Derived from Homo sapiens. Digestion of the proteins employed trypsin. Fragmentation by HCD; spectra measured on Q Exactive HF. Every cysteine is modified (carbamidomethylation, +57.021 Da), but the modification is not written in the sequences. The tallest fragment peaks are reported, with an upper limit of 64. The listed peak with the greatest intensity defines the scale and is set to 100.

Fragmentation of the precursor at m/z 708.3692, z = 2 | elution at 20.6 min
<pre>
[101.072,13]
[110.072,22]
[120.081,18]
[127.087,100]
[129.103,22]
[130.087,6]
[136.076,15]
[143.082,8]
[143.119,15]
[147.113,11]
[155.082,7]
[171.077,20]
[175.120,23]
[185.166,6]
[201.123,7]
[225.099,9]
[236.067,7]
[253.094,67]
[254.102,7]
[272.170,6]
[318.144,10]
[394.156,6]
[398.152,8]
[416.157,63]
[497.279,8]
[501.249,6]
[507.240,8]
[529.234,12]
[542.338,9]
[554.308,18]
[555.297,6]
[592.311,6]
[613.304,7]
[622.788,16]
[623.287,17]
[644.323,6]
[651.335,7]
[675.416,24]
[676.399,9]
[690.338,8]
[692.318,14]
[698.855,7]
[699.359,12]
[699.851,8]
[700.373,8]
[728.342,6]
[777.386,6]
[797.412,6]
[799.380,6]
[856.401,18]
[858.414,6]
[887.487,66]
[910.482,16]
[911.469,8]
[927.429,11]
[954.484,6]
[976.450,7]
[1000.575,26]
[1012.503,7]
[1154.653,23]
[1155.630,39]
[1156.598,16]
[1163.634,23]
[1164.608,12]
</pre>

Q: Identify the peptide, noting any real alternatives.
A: DHYLPDLHHLR [99%]

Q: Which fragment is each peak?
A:
253.094 b2
887.487 y7
416.157 b3
1000.575 y8
675.416 y5
175.120 y1
1163.634 y9
110.072 imm(H)
136.076 imm(Y)
699.359 p-H2O^2
529.234 b4
225.099 a2
398.152 b3-H2O
699.851 p-NH3^2
501.249 a4

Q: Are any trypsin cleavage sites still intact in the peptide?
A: None present.